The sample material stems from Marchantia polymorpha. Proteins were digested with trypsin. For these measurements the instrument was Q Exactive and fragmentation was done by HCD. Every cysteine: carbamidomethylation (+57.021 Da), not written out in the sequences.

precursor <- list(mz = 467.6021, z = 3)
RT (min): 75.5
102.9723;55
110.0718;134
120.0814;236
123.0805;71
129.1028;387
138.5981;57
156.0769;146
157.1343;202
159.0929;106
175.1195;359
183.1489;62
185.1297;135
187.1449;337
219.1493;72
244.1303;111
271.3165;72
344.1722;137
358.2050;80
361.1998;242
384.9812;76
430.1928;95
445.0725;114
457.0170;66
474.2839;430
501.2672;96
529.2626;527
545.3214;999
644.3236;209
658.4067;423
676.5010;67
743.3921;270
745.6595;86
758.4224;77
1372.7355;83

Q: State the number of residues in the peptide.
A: Number of residues: 12.

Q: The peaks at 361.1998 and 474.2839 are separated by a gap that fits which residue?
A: A gap of 113.0841 fits leucine or isoleucine (L/I), residue mass 113.0841.

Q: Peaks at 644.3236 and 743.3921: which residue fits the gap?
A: The residue matching the gap of 99.0685 is valine (V), residue mass 99.0684.

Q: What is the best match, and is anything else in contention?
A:
1. TIKDEGVIALWR - 0.99

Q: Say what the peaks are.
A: 157.1343 -> int IA-CO, 159.0929 -> immonium W, 175.1195 -> y(1), 185.1297 -> int IA, 187.1449 -> a(2), 244.1303 -> int KD, 344.1722 -> y(2)-NH3, 361.1998 -> y(2), 430.1928 -> int KDEG, 474.2839 -> y(3), 545.3214 -> y(4), 644.3236 -> b(6), 658.4067 -> y(5), 743.3921 -> b(7)